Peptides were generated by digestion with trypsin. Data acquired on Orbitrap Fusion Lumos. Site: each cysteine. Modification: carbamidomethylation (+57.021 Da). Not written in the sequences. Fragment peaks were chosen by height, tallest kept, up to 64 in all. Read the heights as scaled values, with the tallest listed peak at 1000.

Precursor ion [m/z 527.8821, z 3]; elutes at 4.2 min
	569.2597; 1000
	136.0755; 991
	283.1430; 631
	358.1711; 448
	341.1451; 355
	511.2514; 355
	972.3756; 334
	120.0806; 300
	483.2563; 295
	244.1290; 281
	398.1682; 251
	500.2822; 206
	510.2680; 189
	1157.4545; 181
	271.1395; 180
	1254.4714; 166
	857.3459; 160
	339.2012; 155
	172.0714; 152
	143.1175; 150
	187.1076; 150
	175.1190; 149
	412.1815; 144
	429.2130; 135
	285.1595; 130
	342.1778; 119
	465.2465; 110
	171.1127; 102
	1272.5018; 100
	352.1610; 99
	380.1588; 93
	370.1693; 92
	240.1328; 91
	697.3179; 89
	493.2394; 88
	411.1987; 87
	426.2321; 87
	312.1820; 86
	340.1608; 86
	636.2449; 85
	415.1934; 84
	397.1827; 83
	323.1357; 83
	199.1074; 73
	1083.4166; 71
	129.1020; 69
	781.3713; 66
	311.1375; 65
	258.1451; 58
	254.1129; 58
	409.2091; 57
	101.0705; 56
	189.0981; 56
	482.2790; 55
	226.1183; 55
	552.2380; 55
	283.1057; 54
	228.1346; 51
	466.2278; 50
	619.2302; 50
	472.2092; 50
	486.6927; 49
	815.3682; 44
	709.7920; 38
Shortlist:
- YFNGQDCQPCHR, probability 99%
Formula: C65H92N22O21S2; Mass error: -0.3 ppm; Share of listed intensity explained: 47%; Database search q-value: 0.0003; Precursor neutral mass: 1580.624 Da; Residues whose order the peaks leave open: G4-Q5
Interpreted peaks: 175.1190 (y1), 312.1820 (y2), 472.2092 (y3), 569.2597 (y4), 697.3179 (y5), 857.3459 (y6), 972.3756 (y7), 486.6927 (y7++), 1157.4545 (y9), 636.2449 (y10++), 709.7920 (y11++), 311.1375 (b2), 552.2380 (y4-NH3), 1083.4166 (y8-NH3), 1254.4714 (y10-NH3), 283.1430 (a2), 397.1827 (a3), 172.0714 (int NG), 226.1183 (int QP), 101.0705 (imm Q), 120.0806 (imm F), 136.0755 (imm Y)